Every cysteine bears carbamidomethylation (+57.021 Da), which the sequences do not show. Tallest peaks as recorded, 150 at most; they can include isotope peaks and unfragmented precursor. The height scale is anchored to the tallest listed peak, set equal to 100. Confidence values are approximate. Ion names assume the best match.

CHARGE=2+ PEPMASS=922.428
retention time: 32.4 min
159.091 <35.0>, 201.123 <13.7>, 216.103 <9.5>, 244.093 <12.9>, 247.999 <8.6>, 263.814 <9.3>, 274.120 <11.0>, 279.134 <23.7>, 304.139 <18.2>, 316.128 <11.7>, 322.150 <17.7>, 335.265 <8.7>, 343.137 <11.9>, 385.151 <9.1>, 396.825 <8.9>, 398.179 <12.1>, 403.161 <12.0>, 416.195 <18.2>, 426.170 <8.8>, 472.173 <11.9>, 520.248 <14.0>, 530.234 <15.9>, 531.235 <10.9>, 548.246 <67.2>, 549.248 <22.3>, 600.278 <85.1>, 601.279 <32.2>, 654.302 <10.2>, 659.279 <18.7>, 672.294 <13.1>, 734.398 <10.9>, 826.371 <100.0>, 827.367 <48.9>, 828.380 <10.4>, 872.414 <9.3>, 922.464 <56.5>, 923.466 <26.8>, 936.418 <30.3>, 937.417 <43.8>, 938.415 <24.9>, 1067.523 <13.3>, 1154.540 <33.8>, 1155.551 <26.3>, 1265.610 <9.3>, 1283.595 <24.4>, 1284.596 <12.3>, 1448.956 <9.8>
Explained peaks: 279.134 = y2, 416.195 = y3, 600.278 = y5, 826.371 = y7, 1067.523 = y9, 1154.540 = y10, 1283.595 = y11, 201.123 = b2, 398.179 = y3-H2O, 936.418 = y8-H2O, 937.417 = y8-NH3, 672.294 = b6-H2O, 872.414 = b8-H2O, 274.120 = int(SW), 304.139 = int(PSH-H2O), 316.128 = int(WE), 322.150 = int(PSH), 385.151 = int(SWE-H2O), 403.161 = int(SWE), 548.246 = int(PEPSH), 159.091 = immonium W, 549.248 = int(PEPSH) iso1, 601.279 = y5 iso1, 827.367 = y7 iso1, 938.415 = y8-NH3 iso1, 1155.551 = y10 iso1, 1284.596 = y11 iso1
Ranked matches:
  LSSSWESLQPEPSHPY (99%)
Mods: none; Chemical formula: C83H118N20O28; Calculated mass: 1842.8424 Da; Observed mass: 1842.841 Da; Stretches of unproven order: L1-S2, S3-W5, L8-Q9, P10-E11, P12-S13, P15-Y16

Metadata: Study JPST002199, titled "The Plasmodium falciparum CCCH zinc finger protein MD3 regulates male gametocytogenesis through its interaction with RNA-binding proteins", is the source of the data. Sample details: organism: Plasmodium falciparum. The digesting enzyme was trypsin. MS2 fragmentation method: HCD.